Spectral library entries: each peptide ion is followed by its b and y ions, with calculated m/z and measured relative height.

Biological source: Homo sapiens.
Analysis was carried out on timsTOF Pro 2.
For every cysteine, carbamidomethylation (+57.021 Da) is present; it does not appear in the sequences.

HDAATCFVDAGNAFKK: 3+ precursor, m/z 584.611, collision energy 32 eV
(253.0931,197) b2 | (275.2078,104) y2 | (324.1302,233) b3 | (395.1674,326) b4 | (422.2762,165) y3 |
(475.2587,258) y9++ | (493.3133,258) y4 | (496.2150,254) b5 | (573.2377,168) b11++ | (607.3562,39) y5 |
(656.2457,999) b6 | (664.3777,111) y6 | (714.8506,193) y13++ | (735.4148,247) y7 | (803.3141,129) b7 |
(850.4418,623) y8 | (949.5101,200) y9 | (1017.4095,39) b9 | (1096.5786,165) y10

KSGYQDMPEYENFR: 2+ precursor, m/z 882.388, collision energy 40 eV
(436.2191,999) b4 | (436.2303,353) y3 | (565.2729,382) y4 | (679.3046,147) b6 | (810.3451,162) b7 |
(857.3788,588) y6 | (954.4316,646) y7 | (1036.4404,573) b9 | (1085.4720,338) y8 | (1200.4990,338) y9 |
(1328.5464,323) b11 | (1548.6423,470) y12

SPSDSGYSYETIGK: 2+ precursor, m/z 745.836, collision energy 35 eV
(204.1343,799) y2 | (317.2183,452) y3 | (387.1510,999) b4 | (418.2660,126) y4 | (474.1831,694) b5 |
(531.2045,463) b6 | (547.3086,242) y5 | (694.2679,515) b7 | (710.3719,305) y6 | (781.2999,284) b8 |
(797.4039,778) y7 | (960.4673,599) y8 | (1017.4888,515) y9 | (1073.4058,137) b10 | (1104.5208,221) y10 |
(1174.4535,231) b11 | (1219.5477,526) y11 | (1287.5376,116) b12 | (1306.5797,442) y12 | (1403.6326,263) y13

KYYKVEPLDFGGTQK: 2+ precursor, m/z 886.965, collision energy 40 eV
(376.2191,709) y3 | (455.2289,419) b3 | (490.2620,354) y5 | (583.3239,709) b4 | (637.3304,886) y6 |
(682.3923,790) b5 | (752.3574,193) y7 | (811.4349,451) b6 | (865.4414,161) y8 | (962.4942,999) y9 |
(1021.5717,161) b8 | (1091.5367,193) y10 | (1136.5986,403) b9 | (1190.6052,435) y11 | (1397.7100,161) b12 |
(1481.7634,741) y13

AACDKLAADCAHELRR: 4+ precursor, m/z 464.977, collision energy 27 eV
(471.2403,879) y7++ | (528.7538,999) y8++ | (564.2723,165) y9++ | (599.7909,390) y10++ | (656.3329,338) y11++ |
(720.3804,218) y12++ | (777.8939,225) y13++

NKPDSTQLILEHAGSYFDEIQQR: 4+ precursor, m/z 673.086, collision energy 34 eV
(303.1775,741) y2 | (394.6985,802) y6++ | (431.2361,999) y3 | (544.3202,151) y4 | (673.3628,469) y5 |
(771.3632,666) b7 | (788.3897,151) y6 | (796.4073,787) b15++ | (877.9390,212) b16++ | (1073.5081,333) b19++ |
(1313.6121,469) y11

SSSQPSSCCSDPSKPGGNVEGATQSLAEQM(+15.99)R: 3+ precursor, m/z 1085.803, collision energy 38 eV
(390.1619,426) b4 | (540.2611,999) y9++ | (850.4088,204) y7 | (880.9152,759) y17++ | (1183.3990,370) b11 |
(1207.5736,185) y11 | (1339.0769,925) b27++ | (1433.6237,426) y27++

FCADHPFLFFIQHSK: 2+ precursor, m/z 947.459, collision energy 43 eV
(234.1448,69) y2 | (308.1064,76) b2 | (371.2037,999) y3 | (494.1704,139) b4 | (499.2623,229) y4 |
(612.3464,160) y5 | (631.2293,312) b5 | (728.2820,312) b6 | (759.4148,264) y6 | (875.3505,160) b7 |
(906.4832,236) y7 | (988.4346,69) b8 | (1019.5673,194) y8 | (1135.5029,250) b9 | (1263.6885,146) y10 |
(1282.5714,506) b10 | (1395.6554,215) b11 | (1400.7473,69) y11 | (1523.7140,153) b12